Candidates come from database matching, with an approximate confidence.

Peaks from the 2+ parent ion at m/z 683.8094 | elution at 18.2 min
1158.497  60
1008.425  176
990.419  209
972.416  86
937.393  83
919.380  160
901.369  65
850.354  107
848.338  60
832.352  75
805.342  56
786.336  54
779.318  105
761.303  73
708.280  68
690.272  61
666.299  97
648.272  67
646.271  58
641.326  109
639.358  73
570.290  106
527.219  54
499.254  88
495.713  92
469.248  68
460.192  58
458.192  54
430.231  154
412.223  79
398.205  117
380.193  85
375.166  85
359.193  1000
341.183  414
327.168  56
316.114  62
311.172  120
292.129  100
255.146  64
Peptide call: GFSTDEAAASAPAAT (0.90)
Modified residues: none
Theoretical neutral mass: 1365.6048 Da
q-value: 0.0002
Protein: Uncharacterized protein (MXAN_2454, Q1D9J9)
Location: 111-125
Species: Myxococcus xanthus
Neutral mass: 1365.604 Da
Cleavage: one end was not made by the enzyme
Order not fixed by the main ion series: G1-S3, T4-A7, P12-T15
What each peak is:
1158.497  60 <b13-H2O>
1008.425  176 <b11>
990.419  209 <b11-H2O>
972.416  86 <?>
937.393  83 <b10>
919.380  160 <b10-H2O>
901.369  65 <?>
850.354  107 <b9>
848.338  60 <?>
832.352  75 <b9-H2O>
805.342  56 <?>
786.336  54 <?>
779.318  105 <b8>
761.303  73 <b8-H2O>
708.280  68 <b7>
690.272  61 <b7-H2O>
666.299  97 <?>
648.272  67 <?>
646.271  58 <?>
641.326  109 <y8-H2O>
639.358  73 <?>
570.290  106 <y7-H2O>
527.219  54 <?>
499.254  88 <y6-H2O>
495.713  92 <?>
469.248  68 <?>
460.192  58 <?>
458.192  54 <?>
430.231  154 <y5>
412.223  79 <y5-H2O>
398.205  117 <?>
380.193  85 <?>
375.166  85 <b4-H2O>
359.193  1000 <y4>
341.183  414 <y4-H2O>
327.168  56 <int. ASAP>
316.114  62 <int. DEA>
311.172  120 <int. APAA>
292.129  100 <b3>
255.146  64 <?>

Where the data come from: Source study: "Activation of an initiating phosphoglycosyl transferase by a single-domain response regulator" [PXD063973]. Organism: Myxococcus xanthus DK 1622. Sample details: strain: DK1622 background; material: cells. For digestion, trypsin was used. Setup: Orbitrap Exploris 480, HCD.